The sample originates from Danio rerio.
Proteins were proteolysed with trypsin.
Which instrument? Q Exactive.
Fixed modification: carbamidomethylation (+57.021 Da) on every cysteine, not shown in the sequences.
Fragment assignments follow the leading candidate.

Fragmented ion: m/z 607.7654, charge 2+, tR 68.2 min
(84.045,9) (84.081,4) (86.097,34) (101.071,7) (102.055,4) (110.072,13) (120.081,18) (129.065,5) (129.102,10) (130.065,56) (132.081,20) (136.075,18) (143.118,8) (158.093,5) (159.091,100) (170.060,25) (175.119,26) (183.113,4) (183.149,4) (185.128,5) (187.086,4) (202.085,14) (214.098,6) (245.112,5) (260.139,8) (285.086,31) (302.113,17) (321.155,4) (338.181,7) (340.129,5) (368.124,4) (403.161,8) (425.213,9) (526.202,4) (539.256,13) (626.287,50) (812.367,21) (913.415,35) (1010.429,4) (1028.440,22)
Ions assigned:
m/z 136.075: Y immonium
m/z 158.093: y1-NH3+
m/z 159.091: W immonium
m/z 175.119: y1+
m/z 302.113: b2+
m/z 321.155: y2-NH3+
m/z 338.181: y2+
m/z 403.161: b3+
m/z 425.213: y3+
m/z 539.256: y4+
m/z 626.287: y5+
m/z 812.367: y6+
m/z 913.415: y7+
m/z 1010.429: y8-H2O+
m/z 1028.440: y8+
Rank 1: WDTWSNSYR - very high
Precursor mass error: +0.8 ppm
Intensity explained: 53%
Backbone bonds with an ion: 8 of 8
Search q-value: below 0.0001
From protein: Beta-crystallin B1 (crybb1, Q6DGZ8)
Position in protein: 106-114
Organism: Danio rerio
Order not shown by the fragments: none